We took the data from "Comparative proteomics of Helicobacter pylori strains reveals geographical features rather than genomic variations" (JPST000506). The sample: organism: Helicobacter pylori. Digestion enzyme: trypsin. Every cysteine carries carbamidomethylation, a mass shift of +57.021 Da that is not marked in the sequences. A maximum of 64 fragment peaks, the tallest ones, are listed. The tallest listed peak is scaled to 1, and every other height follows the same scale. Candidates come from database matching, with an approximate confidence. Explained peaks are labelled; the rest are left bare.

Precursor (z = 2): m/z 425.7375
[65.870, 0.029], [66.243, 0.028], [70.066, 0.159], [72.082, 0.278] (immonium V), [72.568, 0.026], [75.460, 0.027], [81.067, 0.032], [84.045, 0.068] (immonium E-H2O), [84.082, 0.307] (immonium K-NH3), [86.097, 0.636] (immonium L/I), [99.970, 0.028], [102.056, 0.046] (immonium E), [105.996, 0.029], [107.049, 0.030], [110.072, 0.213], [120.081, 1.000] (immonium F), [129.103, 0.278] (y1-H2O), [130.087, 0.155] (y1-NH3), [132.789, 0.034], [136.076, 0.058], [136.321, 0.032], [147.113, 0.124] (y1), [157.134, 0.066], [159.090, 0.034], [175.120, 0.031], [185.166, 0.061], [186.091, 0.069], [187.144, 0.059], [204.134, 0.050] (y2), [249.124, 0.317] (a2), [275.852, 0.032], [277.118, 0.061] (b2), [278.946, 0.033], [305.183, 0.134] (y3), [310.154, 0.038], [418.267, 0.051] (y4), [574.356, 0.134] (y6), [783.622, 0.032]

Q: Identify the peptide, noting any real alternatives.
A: FEGVLTGK
Probability correct: 99%

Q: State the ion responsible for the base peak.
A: Assignment for m/z 120.081: immonium F, i.e. the immonium ion of phenylalanine.